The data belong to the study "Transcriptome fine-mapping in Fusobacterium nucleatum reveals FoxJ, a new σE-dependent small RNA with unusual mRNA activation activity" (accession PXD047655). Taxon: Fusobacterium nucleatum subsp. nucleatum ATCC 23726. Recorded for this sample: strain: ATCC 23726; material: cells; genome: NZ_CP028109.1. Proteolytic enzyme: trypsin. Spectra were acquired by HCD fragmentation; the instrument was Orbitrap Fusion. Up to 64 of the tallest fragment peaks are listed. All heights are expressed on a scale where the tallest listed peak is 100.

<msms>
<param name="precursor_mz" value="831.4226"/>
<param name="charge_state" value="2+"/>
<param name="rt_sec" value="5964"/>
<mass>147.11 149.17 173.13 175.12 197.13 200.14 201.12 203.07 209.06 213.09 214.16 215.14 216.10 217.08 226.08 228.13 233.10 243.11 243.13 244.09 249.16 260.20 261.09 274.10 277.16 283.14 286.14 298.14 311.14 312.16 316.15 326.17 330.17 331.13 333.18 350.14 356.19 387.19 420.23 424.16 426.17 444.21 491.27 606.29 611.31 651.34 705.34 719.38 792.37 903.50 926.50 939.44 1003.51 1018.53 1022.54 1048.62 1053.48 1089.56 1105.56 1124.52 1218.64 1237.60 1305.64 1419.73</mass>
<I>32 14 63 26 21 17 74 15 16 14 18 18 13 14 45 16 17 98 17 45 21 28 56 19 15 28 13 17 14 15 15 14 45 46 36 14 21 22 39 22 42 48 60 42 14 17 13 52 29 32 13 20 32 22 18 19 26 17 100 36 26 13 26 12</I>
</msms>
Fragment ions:
  147.11 y1 +K
  260.20 y2 +L
  420.23 y3 +C[Carbamidomethyl]
  491.27 y4 +A
  606.29 y5 +D
  719.38 y6 +L
  903.50 y8 +AI
  1018.53 y9 +D
  1105.56 y10 +S
  1218.64 y11 +I
  201.12 b2 +IS
  316.15 b3 +D
  444.21 b4 +Q
  298.14 b3-H2O
  173.13 a2
  274.10 int SDA
  331.13 int SDQ
  387.19 int ISDA
Candidates:
1) ISDQISDAILDAC[Carbamidomethyl]LK | almost certain
Formula: C70H120N18O26S | Theoretical neutral mass: 1660.8342 Da | Error: -2.1 ppm | Cleavages seen: 12 of 14 | Protein match: S-adenosylmethionine synthase (metK, Q8RGE5) | Organism: Fusobacterium nucleatum | Precursor neutral mass: 1660.831 Da
Likely co-fragmented peptide: NQISEYFKDEFLK/2 at m/z 830.92, with b2 243.11, b3 356.19, y5 651.34, y7 926.50, y8 1089.56, y10 1305.64